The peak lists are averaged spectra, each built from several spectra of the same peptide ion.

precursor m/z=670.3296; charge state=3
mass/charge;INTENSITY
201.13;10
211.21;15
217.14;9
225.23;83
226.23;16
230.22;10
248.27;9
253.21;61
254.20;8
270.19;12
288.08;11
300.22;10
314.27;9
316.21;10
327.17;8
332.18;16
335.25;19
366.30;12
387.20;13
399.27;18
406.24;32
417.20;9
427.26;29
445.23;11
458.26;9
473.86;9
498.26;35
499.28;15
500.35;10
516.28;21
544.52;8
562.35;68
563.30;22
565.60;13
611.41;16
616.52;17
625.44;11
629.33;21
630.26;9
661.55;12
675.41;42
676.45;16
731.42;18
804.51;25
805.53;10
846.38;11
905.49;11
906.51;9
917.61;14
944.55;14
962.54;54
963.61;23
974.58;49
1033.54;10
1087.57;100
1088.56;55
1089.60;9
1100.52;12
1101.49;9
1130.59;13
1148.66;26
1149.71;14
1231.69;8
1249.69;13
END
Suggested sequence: ESDLALMTN(+0.98)AGTEIGVASTK
Confidence: firm
Mods: deamidation on N9
Molecular formula: C83H141N21O34S
Monoisotopic mass: 2007.9671 Da
Bond coverage: 17 of 19
Residues whose order the peaks leave open: E1-S2, T19-K20
Fragment annotation: b2 (217.14) | y2-18 (230.22) | y2 (248.27) | y5^2+ (253.21) | b3 (332.18) | y3 (335.25) | y4 (406.24) | a4 (417.20) | b4-18 (427.26) | b4 (445.23) | b5-18 (498.26) | b5-18 iso1 (499.28) | b5 (516.28) | y6 (562.35) | y6 iso1 (563.30) | b6-18 (611.41) | y13-18^2+ (616.52) | y13^2+ (625.44) | b6 (629.33) | b6 iso1 (630.26) | y7 (675.41) | y7 iso1 (676.45) | y8 (804.51) | y8 iso1 (805.53) | y9 (905.49) | y10-18 (944.55) | y10 (962.54) | y10 iso1 (963.61) | y11 (1033.54) | y12-18 (1130.59) | y12 (1148.66) | y12 iso1 (1149.71) | y13-18 (1231.69) | y13 (1249.69)

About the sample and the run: Origin (species): Escherichia coli. Frag. method: HCD. Fragment tolerance: 0.5 m/z.